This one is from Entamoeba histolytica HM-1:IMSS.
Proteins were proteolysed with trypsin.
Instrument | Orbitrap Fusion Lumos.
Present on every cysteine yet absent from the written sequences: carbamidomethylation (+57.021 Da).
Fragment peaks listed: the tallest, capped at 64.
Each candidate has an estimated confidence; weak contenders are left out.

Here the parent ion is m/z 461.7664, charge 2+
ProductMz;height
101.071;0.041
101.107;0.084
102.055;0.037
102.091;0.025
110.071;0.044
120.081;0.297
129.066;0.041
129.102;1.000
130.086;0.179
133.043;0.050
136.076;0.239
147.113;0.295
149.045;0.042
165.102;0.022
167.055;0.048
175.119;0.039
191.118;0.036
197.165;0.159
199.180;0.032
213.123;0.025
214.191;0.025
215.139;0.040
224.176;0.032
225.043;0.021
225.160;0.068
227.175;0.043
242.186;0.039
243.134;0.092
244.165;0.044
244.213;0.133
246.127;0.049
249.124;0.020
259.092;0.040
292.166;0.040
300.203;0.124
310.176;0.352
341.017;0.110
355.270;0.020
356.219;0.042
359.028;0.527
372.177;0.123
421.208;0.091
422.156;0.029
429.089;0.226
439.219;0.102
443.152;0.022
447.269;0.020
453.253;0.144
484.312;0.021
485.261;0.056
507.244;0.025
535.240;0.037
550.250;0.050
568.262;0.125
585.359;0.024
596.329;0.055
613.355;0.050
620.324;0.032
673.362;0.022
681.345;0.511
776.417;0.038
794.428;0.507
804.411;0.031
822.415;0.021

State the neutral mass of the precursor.
A neutral mass of 921.518 Da follows from (m/z − 1.00728) × 2.

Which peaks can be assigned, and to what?
101.107: a(1)
102.055: imm(E)
129.102: y(1)-18
130.086: y(1)-17
136.076: imm(Y)
147.113: y(1)
199.180: int LL-28
214.191: a(2)
215.139: int LE-28
224.176: b(2)-18
225.160: b(2)-17
227.175: int LL
242.186: b(2)
243.134: int LE
259.092: int EE
292.166: y(2)-18
310.176: y(2)
355.270: b(3)
356.219: int LLE
372.177: int LEE
421.208: y(3)-18
422.156: int EEY
439.219: y(3)
453.253: prec-17^2
484.312: b(4)
485.261: int LLEE
535.240: int LEEY
550.250: y(4)-18
568.262: y(4)
585.359: a(5)
596.329: b(5)-17
613.355: b(5)
681.345: y(5)
776.417: b(6)
794.428: y(6)

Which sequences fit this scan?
{"KLLEEYK": "98%"}

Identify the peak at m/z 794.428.
m/z 794.428 is assigned as y(6), that is, the last 6 residues (LLEEYK), charge 1+.

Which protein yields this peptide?
60S acidic ribosomal protein P0 (EHI_090400, B1N2Z3), residues 26 to 32 (not unique: other genes encoding it, 1).

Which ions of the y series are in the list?
y1, y2, y3, y4, y5 and y6.

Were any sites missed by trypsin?
Cleavage was missed after K1, for a total of 1.